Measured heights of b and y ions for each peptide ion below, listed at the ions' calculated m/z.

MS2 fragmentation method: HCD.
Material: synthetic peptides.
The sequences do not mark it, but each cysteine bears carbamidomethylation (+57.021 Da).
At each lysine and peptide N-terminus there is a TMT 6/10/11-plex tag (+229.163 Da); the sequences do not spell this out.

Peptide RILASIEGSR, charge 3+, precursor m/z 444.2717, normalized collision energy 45
175.119:100 (y1)
193.639:72 (b1^2)
250.181:13 (b2^2)
262.151:10 (y2)
306.723:8 (b3^2)
319.172:70 (y3)
342.242:15 (b4^2)
385.758:26 (b5^2)
386.271:38 (b1)
442.300:8 (b6^2)
448.215:55 (y4)
499.355:5 (b2)
506.821:8 (b7^2)
561.299:16 (y5)
612.439:8 (b3)
648.331:26 (y6)
683.477:11 (b4)
719.368:21 (y7)
770.509:18 (b5)
832.452:11 (y8)
945.536:6 (y9)

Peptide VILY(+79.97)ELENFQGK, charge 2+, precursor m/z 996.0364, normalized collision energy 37
329.239:100 (b1)
376.276:22 (y1)
433.297:49 (y2)
442.323:74 (b2)
555.407:35 (b3)
561.356:26 (y3)
708.424:20 (y4)
798.436:15 (b4)
822.467:23 (y5)
927.479:23 (b5)
951.510:15 (y6)
1040.563:13 (b6)
1064.594:13 (y7)
1169.606:9 (b7)
1193.636:8 (y8)
1283.649:7 (b8)
1430.717:3 (b9)
1436.666:6 (y9)
1549.750:7 (y10)
1558.776:1 (b10)
1615.797:2 (b11)
1662.834:5 (y11)

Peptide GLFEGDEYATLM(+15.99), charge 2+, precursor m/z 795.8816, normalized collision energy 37
166.053:43 (y1)
279.137:19 (y2)
287.192:3 (b1)
380.185:3 (y3)
400.276:12 (b2)
547.344:15 (b3)
676.387:21 (b4)
733.408:8 (b5)
848.435:56 (b6)
977.478:100 (b7)
1140.541:30 (b8)
1211.578:17 (b9)
1312.626:5 (b10)